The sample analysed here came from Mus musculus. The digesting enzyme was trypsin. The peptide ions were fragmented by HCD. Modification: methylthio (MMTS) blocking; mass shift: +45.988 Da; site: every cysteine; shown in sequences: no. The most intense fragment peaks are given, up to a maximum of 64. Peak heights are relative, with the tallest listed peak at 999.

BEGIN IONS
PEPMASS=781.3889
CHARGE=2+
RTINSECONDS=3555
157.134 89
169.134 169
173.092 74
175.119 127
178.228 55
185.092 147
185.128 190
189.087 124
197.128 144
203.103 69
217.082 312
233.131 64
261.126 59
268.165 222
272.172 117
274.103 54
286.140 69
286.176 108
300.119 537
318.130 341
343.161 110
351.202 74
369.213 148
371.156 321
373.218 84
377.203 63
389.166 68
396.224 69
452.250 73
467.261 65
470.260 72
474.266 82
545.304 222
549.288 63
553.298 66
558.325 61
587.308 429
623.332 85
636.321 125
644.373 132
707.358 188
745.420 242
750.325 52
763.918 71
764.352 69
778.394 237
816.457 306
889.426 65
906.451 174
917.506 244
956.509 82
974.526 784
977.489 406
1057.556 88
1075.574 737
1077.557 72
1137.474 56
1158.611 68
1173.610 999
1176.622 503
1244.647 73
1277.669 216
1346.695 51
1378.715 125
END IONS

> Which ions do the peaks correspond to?
  189.087 a2
  217.082 b2
  268.165 APV internal
  300.119 b3-H2O
  318.130 b3
  369.213 TAPV internal
  371.156 b4-H2O
  377.203 y3
  389.166 b4
  396.224 PVAQ internal
  467.261 PVAQA internal
  549.288 y5
  587.308 y12++
  636.321 y6
  707.358 y7
  778.394 y8
  889.426 y9-NH3
  906.451 y9
  977.489 y10
  1173.610 y12
  1244.647 y13

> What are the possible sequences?
SETAPVAQAASTATEK - 99%

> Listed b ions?
b2, b3 and b4.

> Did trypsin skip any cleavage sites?
None were missed.